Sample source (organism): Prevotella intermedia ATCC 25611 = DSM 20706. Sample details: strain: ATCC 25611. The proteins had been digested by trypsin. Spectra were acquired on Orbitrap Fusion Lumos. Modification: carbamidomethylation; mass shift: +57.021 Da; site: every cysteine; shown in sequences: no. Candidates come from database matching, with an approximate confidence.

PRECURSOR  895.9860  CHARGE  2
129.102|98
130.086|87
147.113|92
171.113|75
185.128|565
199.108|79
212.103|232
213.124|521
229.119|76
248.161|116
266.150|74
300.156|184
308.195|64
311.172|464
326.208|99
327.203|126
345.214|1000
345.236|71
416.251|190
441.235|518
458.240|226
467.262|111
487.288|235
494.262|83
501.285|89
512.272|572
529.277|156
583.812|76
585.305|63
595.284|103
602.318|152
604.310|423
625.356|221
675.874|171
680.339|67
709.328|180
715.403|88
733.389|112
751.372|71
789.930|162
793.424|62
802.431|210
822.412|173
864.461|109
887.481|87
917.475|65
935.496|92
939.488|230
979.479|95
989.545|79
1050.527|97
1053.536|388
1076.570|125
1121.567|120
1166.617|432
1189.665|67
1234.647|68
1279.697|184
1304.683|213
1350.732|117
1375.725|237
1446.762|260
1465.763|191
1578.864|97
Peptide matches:
- [+42.0106]-GIIDAILNHSIDAAPTK (80%)
- something unlisted (20%)
Labelled peaks: 129.102 (y1-H2O); 130.086 (y1-NH3); 147.113 (y1); 171.113 (PT-CO internal); 185.128 (a2); 199.108 (PT internal); 213.124 (b2); 229.119 (ID internal); 248.161 (y2); 300.156 (IDA internal); 308.195 (b3-H2O); 326.208 (b3); 327.203 (y3-H2O); 345.214 (y3); 416.251 (y4); 441.235 (b4); 487.288 (y5); 494.262 (b5-H2O); 512.272 (b5); 583.812 (y11²⁺); 602.318 (y6); 625.356 (b6); 675.874 (y13²⁺); 715.403 (y7); 733.389 (y14²⁺); 789.930 (y15²⁺); 802.431 (y8); 887.481 (prec-NH3²⁺); 939.488 (y9); 989.545 (b9); 1053.536 (y10); 1076.570 (b10); 1166.617 (y11); 1189.665 (b11); 1279.697 (y12); 1304.683 (b12); 1350.732 (y13); 1375.725 (b13); 1446.762 (b14); 1465.763 (y14); 1578.864 (y15)